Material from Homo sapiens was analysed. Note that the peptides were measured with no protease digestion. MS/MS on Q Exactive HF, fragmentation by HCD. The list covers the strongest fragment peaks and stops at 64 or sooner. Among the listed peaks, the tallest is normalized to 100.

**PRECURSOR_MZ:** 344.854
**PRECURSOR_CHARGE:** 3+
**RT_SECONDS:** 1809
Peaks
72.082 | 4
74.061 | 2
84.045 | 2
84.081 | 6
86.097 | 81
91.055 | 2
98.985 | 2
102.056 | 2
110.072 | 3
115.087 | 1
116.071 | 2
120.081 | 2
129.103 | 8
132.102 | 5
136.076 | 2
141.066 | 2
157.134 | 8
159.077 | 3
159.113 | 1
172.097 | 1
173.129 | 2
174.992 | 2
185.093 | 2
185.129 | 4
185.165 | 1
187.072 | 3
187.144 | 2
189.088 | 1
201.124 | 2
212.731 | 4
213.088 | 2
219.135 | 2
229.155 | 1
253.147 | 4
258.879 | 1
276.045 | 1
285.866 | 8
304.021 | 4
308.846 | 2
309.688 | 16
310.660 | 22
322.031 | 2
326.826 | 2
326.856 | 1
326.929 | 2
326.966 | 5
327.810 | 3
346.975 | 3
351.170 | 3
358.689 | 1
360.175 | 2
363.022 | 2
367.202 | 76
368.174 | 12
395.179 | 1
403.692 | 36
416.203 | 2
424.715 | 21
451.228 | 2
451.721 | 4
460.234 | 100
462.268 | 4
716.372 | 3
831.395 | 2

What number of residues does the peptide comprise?
The peptide is 9 residues long.

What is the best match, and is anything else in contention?
LADDRSRSL (confidence 99%)

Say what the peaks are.
Imm-L/I 86.097, y1 132.102, a2 157.134, int AD-28 159.077, b2 185.129, int AD 187.072, y2-18 201.124, y2 219.135, y5^2 309.688, y6-17^2 358.689, y6^2 367.202, y7-17^2 416.203, y7^2 424.715, b8^2 451.228, y8-17^2 451.721, y8^2 460.234, y4 462.268, y6-17 716.372, y7-17 831.395

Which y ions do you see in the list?
y1, y2, y4, y5, y6, y7 and y8.